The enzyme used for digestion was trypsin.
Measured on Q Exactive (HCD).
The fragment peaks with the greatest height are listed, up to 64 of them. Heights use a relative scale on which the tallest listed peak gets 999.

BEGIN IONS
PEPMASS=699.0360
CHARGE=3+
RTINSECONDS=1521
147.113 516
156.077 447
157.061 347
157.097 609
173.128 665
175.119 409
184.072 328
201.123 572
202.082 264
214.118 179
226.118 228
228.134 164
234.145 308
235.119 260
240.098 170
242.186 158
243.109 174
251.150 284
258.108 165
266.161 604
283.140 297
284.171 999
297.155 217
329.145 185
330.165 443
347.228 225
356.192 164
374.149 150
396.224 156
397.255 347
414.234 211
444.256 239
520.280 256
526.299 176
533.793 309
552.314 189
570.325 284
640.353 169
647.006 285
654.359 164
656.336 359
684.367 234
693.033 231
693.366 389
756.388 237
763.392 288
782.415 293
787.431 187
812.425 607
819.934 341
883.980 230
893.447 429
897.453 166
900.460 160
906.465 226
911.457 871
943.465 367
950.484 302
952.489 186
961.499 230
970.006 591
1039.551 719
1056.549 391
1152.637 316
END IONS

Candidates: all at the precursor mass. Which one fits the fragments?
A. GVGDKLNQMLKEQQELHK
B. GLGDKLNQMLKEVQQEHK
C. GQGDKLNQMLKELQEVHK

A, peptide GVGDKLNQMLKEQQELHK. Matched ions (b and y): 23 for A, 6 for B and 5 for C.

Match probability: 0.99
Peak labels: y1 147.113, y2 284.171, y3 397.255, y4 526.299, y5 654.359, y6 782.415, y7 911.457, y8 1039.551, y8++ 520.280, y9 1152.637, y12++ 763.392, y13++ 819.934, y14++ 883.980, y16++ 970.006, y16+++ 647.006, b2 157.097, b3 214.118, b4 329.145, b6 570.325, b7 684.367, b8 812.425, b9 943.465, b10 1056.549, b16++ 906.465, y2-H2O 266.161, y7-H2O 893.447, y16-NH3++ 961.499, b6-H2O 552.314, precursor-H2O+++ 693.033, precursor-NH3+++ 693.366, int. LN 228.134, int. EQ-H2O 240.098, int. KL 242.186, int. NQ 243.109, int. LH 251.150, int. EQ 258.108, int. LNQ 356.192, int. NQM 374.149, int. GDKL 414.234